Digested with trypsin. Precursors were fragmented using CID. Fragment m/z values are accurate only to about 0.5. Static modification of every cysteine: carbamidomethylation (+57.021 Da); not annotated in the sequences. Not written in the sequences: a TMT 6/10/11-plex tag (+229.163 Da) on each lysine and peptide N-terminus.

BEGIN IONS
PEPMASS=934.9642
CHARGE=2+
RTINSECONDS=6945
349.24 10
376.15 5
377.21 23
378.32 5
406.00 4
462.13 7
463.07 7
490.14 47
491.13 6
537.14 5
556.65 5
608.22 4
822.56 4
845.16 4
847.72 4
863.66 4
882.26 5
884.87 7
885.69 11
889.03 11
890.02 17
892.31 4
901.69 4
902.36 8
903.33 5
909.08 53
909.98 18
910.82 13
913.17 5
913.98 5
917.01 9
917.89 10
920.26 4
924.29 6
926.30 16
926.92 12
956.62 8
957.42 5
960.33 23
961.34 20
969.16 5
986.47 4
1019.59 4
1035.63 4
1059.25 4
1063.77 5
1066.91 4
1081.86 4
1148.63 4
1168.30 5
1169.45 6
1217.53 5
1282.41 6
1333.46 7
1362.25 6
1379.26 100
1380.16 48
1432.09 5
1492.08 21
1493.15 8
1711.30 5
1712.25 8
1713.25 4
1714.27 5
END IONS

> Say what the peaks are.
* 1379.26 = y13
* 909.08 = y8
* 1380.16 = y13 isotope
* 490.14 = b2
* 377.21 = b1
* 960.33 = b7
* 909.98 = y8 isotope
* 926.92 = p-NH3^2+
* 349.24 = a1
* 462.13 = a2
* 491.13 = b2 isotope
* 1282.41 = y12
* 1168.30 = y11
* 378.32 = b1 isotope
* 537.14 = y4
* 608.22 = y5
* 892.31 = y8-NH3
* 845.16 = b6
* 406.00 = y3

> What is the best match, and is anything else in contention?
FLPNSGDSTLAMCAR [99%]

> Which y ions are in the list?
y3, y4, y5, y8, y11, y12 and y13.

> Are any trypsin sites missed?
Zero missed sites.